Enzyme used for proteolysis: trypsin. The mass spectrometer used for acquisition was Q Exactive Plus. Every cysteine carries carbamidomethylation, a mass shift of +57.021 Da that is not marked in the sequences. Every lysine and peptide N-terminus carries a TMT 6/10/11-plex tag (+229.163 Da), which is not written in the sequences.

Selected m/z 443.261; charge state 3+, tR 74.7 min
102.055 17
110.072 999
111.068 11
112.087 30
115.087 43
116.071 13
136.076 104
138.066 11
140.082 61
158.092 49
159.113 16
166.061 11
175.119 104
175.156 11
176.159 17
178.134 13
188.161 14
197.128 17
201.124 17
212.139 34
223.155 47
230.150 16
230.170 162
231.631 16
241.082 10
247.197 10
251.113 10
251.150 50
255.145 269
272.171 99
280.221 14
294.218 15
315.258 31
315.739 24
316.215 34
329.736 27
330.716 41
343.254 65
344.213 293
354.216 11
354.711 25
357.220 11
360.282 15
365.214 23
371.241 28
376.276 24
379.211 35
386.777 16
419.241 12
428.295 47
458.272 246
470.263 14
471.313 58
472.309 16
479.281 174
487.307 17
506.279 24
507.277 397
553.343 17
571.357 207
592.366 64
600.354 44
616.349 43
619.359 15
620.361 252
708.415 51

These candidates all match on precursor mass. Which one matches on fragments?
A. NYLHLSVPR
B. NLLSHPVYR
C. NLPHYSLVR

Answer: A
The matched b and y ions number 11 for A, 2 for B and 2 for C.

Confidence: 99%
Matched peaks: 110.072 H immonium, 507.277 b2+, 344.213 b1+, 255.145 y2-NH3+, 620.361 b3+, 458.272 y4+, 571.357 y5+, 479.281 a2+, 230.170 tag ion, 136.076 Y immonium, 175.119 y1+, 272.171 y2+, 592.366 a3+, 708.415 y6+, 251.150 internal LH, 158.092 y1-NH3+, 223.155 internal LH-CO, 379.211 b4++, 316.215 a1+, 112.087 R-NH3 immonium, 371.241 y3+, 354.711 y6++, 197.128 internal VP, 553.343 y5-H2O+, 201.124 internal LS, 470.263 b6-H2O++, 354.216 y3-NH3+